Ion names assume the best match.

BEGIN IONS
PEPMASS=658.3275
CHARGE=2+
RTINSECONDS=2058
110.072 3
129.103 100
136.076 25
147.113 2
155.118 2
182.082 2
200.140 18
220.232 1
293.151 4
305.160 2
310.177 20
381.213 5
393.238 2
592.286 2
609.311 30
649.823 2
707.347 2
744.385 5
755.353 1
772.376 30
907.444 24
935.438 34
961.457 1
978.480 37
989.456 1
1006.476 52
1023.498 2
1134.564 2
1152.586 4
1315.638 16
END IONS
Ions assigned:
imm(H) 110.072
imm(Y) 136.076
y1+ 182.082
internal AK 200.140
y2-NH3+ 293.151
b5++ 305.160
y2+ 310.177
y3+ 381.213
b3+ 393.238
b5-NH3+ 592.286
b5+ 609.311
precursor-NH3++ 649.823
y5+ 707.347
a6+ 744.385
b6-NH3+ 755.353
b6+ 772.376
a7+ 907.444
b7+ 935.438
a8+ 978.480
b8-NH3+ 989.456
b8+ 1006.476
b9+ 1134.564
precursor+ 1315.638
Possible peptides: {"RVHTDYYAKY": "99%"}
Explained intensity: 74% | Cleavages seen: 6 of 9 | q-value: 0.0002 | From protein: RNA polymerase II subunit A C-terminal domain phosphatase (CTDP1, Q9Y5B0) | Taxon: Homo sapiens | Measured neutral mass: 1314.640 Da

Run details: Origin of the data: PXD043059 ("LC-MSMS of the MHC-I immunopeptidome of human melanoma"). The analysed material came from Homo sapiens. Recorded for this sample: extract: MHC class I immunoprecipitated peptides. Was there a digestion step? No, the peptides were measured without protease treatment. Instrument for these spectra: orbitrap.